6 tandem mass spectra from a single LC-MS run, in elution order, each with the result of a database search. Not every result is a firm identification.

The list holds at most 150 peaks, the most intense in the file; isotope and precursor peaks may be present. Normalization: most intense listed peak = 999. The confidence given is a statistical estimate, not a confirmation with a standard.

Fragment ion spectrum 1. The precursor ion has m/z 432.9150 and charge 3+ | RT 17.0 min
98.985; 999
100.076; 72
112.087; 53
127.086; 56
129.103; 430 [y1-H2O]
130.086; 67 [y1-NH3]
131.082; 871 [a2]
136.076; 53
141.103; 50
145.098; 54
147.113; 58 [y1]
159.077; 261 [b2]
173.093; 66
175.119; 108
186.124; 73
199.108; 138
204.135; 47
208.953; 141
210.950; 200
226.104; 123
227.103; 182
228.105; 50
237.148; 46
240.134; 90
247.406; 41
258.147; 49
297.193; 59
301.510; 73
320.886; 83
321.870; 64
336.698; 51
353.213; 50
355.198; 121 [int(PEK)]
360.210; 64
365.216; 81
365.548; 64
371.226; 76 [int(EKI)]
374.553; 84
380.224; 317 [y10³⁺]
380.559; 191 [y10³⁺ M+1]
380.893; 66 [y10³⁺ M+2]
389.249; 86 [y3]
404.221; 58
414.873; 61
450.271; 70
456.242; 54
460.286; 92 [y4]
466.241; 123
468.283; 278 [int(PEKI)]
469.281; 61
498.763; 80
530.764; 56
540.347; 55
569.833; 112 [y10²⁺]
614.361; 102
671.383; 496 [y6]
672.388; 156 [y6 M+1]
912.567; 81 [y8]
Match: SAPEKIPNAGK(+57.02)K
Reliability: 0.70

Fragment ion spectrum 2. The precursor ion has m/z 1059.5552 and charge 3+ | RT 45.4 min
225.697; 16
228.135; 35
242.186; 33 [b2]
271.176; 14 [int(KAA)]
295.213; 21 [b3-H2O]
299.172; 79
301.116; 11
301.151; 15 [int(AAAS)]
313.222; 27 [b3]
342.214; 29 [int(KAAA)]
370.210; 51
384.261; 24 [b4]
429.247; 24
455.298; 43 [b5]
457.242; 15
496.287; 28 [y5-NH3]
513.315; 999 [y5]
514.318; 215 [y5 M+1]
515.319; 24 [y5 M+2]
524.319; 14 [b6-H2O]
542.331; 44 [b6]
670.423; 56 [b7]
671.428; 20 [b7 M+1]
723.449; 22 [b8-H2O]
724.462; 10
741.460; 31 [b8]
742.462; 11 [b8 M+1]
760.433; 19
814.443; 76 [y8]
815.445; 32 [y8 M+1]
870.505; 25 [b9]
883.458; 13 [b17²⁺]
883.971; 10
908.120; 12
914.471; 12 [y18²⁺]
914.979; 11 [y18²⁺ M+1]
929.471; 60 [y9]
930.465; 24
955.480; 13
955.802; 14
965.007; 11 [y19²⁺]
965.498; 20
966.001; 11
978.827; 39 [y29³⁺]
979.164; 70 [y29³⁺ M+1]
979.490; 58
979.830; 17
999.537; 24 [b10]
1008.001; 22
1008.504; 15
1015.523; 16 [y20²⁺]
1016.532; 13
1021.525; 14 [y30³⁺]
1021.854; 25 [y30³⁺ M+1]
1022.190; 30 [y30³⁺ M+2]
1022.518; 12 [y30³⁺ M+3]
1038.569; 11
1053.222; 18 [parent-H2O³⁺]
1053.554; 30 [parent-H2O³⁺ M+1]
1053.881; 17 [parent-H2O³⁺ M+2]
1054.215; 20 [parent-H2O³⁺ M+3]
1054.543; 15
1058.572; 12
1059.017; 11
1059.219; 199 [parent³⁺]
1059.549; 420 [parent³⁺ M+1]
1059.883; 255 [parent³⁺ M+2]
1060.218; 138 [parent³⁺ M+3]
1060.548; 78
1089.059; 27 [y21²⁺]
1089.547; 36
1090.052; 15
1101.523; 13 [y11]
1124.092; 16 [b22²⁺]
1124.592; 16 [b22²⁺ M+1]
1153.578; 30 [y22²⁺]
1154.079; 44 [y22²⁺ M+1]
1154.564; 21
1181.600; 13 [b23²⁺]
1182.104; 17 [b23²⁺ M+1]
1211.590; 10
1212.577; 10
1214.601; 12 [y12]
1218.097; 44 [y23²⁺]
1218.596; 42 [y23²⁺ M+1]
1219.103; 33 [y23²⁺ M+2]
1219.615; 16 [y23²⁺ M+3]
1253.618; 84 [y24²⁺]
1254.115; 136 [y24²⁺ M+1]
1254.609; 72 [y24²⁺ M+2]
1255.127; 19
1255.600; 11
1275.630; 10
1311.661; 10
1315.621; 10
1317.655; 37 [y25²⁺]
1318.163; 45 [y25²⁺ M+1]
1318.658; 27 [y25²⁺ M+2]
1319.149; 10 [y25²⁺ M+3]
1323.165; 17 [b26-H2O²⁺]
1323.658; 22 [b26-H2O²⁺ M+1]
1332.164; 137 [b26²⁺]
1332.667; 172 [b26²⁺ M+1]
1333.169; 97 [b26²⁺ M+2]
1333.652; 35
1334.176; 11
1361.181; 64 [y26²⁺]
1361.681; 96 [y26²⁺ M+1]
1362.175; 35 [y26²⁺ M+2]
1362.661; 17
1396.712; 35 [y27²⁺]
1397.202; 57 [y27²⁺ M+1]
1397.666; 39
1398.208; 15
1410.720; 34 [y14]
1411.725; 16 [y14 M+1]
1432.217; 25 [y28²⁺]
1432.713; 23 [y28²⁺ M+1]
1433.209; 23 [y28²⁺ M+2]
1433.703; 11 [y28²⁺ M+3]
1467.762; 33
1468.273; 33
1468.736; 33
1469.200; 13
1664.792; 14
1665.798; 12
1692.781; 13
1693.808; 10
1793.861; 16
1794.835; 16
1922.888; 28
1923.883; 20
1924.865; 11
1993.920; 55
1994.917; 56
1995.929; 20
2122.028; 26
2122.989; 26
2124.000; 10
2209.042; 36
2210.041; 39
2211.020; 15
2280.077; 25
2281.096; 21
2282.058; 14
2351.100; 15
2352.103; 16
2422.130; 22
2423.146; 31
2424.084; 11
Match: LKAAASKAEEFTTGGFRPVIGDDSVDPAAVR selected as M+1
Reliability: 0.99

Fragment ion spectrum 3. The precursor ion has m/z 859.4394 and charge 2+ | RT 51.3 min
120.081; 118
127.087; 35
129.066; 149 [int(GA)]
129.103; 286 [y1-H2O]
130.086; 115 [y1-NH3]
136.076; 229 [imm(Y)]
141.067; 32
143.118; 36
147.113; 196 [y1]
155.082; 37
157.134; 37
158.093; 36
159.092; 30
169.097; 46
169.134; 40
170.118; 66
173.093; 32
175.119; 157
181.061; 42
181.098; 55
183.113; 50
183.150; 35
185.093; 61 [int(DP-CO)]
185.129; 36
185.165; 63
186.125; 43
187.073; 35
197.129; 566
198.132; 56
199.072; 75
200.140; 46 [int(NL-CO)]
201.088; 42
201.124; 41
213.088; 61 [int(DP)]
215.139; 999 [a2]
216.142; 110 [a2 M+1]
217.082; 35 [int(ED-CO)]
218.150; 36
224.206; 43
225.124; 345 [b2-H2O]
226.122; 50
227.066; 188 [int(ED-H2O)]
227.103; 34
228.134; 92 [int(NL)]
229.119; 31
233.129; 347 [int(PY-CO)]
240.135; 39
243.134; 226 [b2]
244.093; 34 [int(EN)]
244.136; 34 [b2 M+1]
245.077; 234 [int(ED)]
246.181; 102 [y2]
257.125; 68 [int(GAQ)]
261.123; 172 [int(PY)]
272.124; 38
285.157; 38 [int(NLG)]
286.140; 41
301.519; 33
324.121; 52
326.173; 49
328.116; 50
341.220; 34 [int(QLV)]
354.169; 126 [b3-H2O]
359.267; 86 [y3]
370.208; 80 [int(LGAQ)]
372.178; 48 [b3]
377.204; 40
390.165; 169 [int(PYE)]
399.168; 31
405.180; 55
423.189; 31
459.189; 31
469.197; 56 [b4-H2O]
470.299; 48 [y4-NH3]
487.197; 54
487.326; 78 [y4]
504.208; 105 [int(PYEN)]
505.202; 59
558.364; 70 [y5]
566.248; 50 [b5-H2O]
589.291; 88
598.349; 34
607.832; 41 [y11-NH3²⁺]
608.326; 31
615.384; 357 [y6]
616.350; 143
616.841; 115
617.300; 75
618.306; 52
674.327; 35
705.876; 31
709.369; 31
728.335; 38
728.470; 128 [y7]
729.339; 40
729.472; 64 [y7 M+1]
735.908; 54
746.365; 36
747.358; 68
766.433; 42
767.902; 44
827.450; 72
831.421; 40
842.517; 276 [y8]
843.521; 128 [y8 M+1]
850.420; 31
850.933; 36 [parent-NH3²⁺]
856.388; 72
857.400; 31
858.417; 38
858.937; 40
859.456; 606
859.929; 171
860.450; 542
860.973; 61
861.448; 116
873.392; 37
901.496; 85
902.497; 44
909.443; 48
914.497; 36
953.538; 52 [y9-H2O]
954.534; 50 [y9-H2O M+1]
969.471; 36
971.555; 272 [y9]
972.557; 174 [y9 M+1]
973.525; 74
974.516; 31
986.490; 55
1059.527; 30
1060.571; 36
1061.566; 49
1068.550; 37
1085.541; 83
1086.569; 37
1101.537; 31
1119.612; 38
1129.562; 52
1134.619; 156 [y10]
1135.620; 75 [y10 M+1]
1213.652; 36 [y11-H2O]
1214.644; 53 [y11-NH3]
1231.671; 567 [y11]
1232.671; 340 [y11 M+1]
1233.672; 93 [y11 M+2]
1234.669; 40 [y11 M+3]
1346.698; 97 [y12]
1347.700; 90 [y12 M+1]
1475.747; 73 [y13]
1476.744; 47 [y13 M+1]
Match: EIEDPYENLGAQLVK
Reliability: 0.99

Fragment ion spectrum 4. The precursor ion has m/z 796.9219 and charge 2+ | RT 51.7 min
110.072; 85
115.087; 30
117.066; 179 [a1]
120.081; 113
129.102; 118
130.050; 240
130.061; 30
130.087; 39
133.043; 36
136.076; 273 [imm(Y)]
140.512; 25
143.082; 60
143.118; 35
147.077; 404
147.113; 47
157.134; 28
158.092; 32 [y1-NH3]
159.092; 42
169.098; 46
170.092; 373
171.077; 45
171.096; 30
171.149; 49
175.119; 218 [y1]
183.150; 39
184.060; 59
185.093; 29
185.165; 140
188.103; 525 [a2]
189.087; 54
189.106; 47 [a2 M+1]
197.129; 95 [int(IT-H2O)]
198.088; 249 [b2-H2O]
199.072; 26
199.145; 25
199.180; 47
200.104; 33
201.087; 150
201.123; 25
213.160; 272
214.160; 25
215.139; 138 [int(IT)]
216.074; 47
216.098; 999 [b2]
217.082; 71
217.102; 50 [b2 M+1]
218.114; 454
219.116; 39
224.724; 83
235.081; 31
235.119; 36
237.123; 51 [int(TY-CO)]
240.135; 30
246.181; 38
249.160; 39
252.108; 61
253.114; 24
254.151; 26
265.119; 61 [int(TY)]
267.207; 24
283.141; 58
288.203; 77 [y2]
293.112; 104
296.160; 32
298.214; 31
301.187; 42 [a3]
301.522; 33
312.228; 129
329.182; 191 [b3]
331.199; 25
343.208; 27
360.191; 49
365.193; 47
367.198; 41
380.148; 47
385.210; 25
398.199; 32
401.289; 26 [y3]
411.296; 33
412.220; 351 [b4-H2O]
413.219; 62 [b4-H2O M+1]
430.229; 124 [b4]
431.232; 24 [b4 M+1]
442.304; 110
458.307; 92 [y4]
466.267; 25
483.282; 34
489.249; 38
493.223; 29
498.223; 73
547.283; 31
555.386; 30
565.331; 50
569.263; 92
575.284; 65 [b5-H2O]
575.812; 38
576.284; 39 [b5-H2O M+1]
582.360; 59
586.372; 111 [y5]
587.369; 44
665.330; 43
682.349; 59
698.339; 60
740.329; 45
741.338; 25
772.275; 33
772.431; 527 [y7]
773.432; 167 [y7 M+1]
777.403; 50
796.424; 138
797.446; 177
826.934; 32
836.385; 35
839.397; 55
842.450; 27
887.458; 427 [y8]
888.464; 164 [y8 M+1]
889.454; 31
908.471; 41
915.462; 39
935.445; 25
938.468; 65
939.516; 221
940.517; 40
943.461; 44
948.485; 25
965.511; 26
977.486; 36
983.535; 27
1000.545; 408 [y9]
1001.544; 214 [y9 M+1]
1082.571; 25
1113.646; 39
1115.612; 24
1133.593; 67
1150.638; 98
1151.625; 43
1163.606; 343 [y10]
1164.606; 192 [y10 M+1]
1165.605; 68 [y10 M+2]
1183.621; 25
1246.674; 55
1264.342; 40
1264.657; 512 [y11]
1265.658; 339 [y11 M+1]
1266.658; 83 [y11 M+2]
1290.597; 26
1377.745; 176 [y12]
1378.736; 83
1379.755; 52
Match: (+57.02)-SAITYLDGEQGILR
Reliability: 0.70

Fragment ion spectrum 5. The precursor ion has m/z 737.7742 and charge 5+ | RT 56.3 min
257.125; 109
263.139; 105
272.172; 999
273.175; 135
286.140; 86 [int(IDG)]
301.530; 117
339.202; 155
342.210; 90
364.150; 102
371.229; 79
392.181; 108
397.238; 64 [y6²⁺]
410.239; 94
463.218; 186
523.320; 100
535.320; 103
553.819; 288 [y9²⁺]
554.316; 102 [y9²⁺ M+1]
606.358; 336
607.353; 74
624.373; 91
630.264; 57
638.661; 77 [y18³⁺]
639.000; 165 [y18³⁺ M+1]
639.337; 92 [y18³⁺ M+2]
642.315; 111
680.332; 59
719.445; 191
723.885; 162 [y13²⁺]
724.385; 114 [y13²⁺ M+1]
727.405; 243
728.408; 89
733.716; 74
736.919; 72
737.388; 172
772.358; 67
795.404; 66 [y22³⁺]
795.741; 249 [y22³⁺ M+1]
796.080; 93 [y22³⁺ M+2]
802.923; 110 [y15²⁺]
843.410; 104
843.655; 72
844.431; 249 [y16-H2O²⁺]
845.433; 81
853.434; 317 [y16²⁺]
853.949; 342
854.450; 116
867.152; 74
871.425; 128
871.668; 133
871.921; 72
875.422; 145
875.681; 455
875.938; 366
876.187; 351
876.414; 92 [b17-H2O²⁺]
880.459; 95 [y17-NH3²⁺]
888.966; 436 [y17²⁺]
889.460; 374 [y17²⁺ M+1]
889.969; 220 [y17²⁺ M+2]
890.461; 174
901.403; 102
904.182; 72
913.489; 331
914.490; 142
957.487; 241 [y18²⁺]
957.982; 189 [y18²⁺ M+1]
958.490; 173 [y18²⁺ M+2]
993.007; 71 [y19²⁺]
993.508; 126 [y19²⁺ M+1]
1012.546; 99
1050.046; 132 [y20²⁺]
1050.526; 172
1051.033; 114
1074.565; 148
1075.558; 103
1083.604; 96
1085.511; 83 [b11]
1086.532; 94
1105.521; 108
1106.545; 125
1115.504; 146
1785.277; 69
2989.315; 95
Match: ALEAGRIDGSDVDWVNAHATGTPAGDLAEFTTLRR selected as M+2
Reliability: 0.85

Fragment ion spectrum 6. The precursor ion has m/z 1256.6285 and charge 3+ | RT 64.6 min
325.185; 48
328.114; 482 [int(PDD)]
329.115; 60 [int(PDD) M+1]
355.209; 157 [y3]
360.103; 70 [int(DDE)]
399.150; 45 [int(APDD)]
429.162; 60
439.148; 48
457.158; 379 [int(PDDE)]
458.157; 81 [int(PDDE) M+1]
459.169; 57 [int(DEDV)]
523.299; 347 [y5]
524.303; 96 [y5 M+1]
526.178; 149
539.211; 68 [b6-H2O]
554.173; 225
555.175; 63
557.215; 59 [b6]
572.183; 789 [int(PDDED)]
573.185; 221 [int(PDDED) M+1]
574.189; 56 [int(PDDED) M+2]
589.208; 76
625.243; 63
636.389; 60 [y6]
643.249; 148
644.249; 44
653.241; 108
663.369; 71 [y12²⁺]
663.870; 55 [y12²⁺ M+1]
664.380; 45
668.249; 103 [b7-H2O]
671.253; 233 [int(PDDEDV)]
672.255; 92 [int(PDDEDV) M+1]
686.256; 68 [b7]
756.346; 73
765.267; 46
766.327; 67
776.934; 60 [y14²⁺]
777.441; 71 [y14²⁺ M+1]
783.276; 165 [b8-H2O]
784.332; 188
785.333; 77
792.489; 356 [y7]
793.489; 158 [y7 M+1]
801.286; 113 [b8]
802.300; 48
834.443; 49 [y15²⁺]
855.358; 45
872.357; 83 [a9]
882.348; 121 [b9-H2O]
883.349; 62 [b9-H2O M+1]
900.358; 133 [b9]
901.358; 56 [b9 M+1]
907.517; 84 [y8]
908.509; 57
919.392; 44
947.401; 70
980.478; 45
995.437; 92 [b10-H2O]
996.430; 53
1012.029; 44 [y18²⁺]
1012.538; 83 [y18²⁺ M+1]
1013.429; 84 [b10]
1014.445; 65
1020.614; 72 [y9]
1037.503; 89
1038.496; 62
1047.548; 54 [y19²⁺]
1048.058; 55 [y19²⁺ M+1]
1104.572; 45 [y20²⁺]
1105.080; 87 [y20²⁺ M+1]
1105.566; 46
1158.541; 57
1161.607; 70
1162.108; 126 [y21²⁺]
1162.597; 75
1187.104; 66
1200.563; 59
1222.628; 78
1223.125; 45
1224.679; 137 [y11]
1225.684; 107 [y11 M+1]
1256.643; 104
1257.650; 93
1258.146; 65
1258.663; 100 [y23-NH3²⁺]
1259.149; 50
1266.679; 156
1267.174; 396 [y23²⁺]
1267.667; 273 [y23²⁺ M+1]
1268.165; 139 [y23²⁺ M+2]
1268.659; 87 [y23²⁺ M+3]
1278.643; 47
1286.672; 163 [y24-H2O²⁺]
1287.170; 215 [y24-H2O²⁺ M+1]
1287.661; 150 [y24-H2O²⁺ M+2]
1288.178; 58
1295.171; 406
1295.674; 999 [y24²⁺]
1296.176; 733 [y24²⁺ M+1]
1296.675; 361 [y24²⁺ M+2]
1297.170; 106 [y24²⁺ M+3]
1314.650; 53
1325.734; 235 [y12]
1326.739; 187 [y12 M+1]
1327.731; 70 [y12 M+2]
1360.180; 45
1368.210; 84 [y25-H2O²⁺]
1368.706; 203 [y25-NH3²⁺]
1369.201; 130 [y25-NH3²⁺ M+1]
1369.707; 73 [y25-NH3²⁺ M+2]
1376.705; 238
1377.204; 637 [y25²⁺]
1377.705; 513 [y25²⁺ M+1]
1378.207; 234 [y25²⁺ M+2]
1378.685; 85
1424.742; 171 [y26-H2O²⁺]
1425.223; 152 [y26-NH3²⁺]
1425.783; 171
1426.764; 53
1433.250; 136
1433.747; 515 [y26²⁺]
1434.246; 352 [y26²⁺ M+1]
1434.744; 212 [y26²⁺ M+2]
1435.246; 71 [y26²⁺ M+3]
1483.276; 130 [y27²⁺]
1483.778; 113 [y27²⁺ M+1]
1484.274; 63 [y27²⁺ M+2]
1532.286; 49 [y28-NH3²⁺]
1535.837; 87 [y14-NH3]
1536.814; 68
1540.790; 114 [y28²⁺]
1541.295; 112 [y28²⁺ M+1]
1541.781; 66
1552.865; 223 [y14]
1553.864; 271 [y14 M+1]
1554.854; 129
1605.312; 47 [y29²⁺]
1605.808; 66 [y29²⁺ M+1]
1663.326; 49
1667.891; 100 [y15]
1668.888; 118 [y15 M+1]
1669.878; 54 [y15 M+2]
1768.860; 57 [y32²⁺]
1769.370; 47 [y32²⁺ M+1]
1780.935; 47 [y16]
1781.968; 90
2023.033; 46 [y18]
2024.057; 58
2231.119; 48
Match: TGAPDDEDVLYGPLN(+0.98)NANQLDQVTGFIDRLPAHAK selected as M+2
Reliability: 0.50
Next best: TGAPDDEDVLYGPLNN(+0.98)ANQLDQVTGFIDRLPAHAK selected as M+2 0.30; TGAPDDEDVLYGPLNNAN(+0.98)QLDQVTGFIDRLPAHAK selected as M+2 0.05

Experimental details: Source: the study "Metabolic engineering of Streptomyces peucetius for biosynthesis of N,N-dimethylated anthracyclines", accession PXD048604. The specimen is from Streptomyces peucetius subsp. caesius. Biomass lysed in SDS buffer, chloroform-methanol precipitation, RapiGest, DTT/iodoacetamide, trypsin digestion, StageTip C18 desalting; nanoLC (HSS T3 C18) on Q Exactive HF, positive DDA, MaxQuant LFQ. Proteins were subjected to digestion with trypsin. Instrument: Q Exactive HF (fragmentation by HCD).